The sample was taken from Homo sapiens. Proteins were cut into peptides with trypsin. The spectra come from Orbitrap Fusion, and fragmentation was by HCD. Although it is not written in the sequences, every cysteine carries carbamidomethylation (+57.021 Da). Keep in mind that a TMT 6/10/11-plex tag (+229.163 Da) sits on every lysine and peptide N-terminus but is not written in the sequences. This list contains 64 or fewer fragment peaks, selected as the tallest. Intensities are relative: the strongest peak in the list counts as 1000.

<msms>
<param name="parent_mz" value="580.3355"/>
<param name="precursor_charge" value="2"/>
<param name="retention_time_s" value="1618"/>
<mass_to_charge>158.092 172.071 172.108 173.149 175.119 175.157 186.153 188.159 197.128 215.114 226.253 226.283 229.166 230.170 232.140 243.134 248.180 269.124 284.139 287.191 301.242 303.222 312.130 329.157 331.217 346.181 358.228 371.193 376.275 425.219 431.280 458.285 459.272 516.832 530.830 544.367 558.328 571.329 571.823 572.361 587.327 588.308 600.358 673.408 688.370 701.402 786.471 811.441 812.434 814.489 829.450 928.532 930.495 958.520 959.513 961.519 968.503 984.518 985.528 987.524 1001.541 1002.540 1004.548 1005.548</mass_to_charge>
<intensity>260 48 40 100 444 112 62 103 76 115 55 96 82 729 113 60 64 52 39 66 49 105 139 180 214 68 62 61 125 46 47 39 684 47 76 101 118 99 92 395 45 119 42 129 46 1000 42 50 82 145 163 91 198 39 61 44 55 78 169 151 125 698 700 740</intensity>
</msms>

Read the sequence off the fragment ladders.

Precursor m/z 580.3355, charge 2+, neutral mass 1158.656 Da.

y ions read from the C-terminal end; the starting point is water plus a proton (19.018):
y1 175.119: +156.101 = R
y2 232.140: +57.021 = G
y3 346.181: +114.041 = N
y5 588.308: +242.127 = a gap that may be E + L/I (this step gives no order)
y7 829.450: +241.142 = a gap that may be L/I + Q (this step gives no order)
What is left from the last y ion to MH+: 330.21 = T with the terminal +229.16

Take a proton (1.007) as the start and read the b series from the N-terminus:
b1 331.217: +330.210 = T with the terminal +229.16
b2 459.272: +128.055 = Q
b3 572.361: +113.089 = L/I
b4 701.402: +129.041 = E
b5 814.489: +113.087 = L/I
b6 928.532: +114.043 = N
Remaining mass between the last b ion and MH+ - H2O: 213.12 = a gap that may be G + R, or N + V (this step gives no order)

The peptide comes out as TQLEINGR, calculated mass 1158.656 Da. The ladders do not distinguish L from I.

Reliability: 0.99
Fragment matches: 701.402 b(4); 230.170 tag ion; 459.272 b(2); 175.119 y(1); 572.361 b(3); 158.092 y(1)-NH3; 331.217 b(1); 329.157 y(3)-NH3; 829.450 y(7); 814.489 b(5); 673.408 a(4); 588.308 y(5); 215.114 y(2)-NH3; 232.140 y(2); 303.222 a(1); 544.367 a(3); 571.329 p-H2O²⁺; 571.823 p-NH3²⁺; 928.532 b(6); 812.434 y(7)-NH3; 346.181 y(3); 371.193 int(QLE); 243.134 int(LE); 811.441 y(7)-H2O; 172.071 int(NG); 431.280 a(2)